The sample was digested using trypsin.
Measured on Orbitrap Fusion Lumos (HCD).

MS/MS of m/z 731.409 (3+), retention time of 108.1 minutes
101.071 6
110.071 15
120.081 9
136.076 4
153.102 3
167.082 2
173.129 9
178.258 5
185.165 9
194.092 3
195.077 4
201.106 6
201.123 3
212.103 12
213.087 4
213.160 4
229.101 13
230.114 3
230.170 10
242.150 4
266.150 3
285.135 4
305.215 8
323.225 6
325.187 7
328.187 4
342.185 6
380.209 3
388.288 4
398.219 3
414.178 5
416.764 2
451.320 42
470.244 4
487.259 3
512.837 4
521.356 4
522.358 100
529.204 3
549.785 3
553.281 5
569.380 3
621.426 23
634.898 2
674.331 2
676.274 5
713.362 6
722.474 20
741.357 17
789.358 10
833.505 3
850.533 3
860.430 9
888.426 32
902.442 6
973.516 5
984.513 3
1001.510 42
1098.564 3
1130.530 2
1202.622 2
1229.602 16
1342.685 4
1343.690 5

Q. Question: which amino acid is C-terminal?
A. That is lysine (K).

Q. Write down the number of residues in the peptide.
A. It contains 16 residues.

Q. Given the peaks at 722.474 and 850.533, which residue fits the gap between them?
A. The distance between the peaks is 128.059, which fits the residue mass of glutamine (Q), 128.059.

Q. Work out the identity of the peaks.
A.
101.071 imm(Q)
110.071 imm(H)
120.081 imm(F)
173.129 TV-CO internal
185.165 a2+
201.106 PM-CO internal
201.123 TV internal
212.103 QT-H2O internal
213.160 b2+
229.101 PM internal
230.114 QT internal
242.150 LQ internal
285.135 HF internal
305.215 cleaved tag
328.187 b3+
342.185 LPM internal
398.219 HFL internal
414.178 FEH internal
416.764 y5-H2O++
451.320 y1+
470.244 PMLQ internal
522.358 y2+
529.204 DFEH internal
549.785 b9++
621.426 y3+
713.362 a6+
722.474 y4+
741.357 b6+
833.505 y5-NH3+
850.533 y5+
860.430 a7+
888.426 b7+
973.516 a8+
1001.510 b8+
1098.564 b9+
1229.602 b10+
1342.685 b11+
1343.690 b11+ iso1

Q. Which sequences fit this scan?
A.
  VLDFEHFLPMLQTVAK(+304.21): near certain, 99%

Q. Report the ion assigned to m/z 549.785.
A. The peak at m/z 549.785 belongs to b9++, i.e. the first 9 residues (VLDFEHFLP), charge 2+.